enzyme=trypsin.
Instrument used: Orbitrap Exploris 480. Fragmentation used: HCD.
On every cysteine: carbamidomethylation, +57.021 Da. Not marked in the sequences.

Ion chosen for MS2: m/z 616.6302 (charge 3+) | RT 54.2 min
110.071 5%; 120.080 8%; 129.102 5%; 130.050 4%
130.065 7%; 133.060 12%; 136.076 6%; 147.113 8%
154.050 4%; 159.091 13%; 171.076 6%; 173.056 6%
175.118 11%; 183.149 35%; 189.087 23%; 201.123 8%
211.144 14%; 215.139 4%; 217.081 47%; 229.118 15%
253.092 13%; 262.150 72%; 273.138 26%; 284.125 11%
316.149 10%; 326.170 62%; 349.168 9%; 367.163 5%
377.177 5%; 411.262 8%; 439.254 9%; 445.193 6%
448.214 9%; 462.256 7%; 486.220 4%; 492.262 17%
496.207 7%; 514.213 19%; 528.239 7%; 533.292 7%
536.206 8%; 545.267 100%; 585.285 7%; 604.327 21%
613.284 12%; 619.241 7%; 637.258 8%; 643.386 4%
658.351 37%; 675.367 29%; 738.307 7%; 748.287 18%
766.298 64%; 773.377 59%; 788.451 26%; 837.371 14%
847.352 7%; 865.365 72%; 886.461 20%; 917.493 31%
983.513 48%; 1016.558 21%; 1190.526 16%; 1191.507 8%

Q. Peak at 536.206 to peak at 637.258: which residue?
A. That is a gap of 101.052, so it matches threonine (T) (residue mass 101.048).

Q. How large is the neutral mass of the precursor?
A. Multiplying (m/z − 1.00728) by 3 gives a neutral mass of 1846.869 Da.

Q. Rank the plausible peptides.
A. DHPGETEVPLDLPADSR [99%]

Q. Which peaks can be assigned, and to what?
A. {"H immonium": 110.071, "y1": 175.118, "int PL-CO": 183.149, "int EV-CO": 201.123, "int PL": 211.144, "int EV": 229.118, "b2": 253.092, "y2": 262.150, "y5 2+": 273.138, "int PGE": 284.125, "int EVP": 326.170, "y3": 377.177, "int EVPL": 439.254, "y4": 448.214, "y9 2+": 492.262, "int PGETE": 514.213, "y5-NH3": 528.239, "b5": 536.206, "y5": 545.267, "int PGETEV": 613.284, "b6-H2O": 619.241, "b6": 637.258, "y6": 658.351, "a7": 738.307, "b7-H2O": 748.287, "b7": 766.298, "y7": 773.377, "a8": 837.371, "b8-H2O": 847.352, "b8": 865.365, "y8": 886.461, "y9": 983.513, "b11": 1190.526}

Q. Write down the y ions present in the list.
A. y1, y2, y3, y4, y5, y6, y7, y8 and y9.

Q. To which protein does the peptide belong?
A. Na(+)/dicarboxylate cotransporter 3 (SLC13A3, Q8WWT9), residues 205 to 221.

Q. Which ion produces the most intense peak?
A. You are looking at y5 at m/z 545.267, which corresponds to the last 5 residues (PADSR), charge 1+.

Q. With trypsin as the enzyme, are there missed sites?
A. There are none.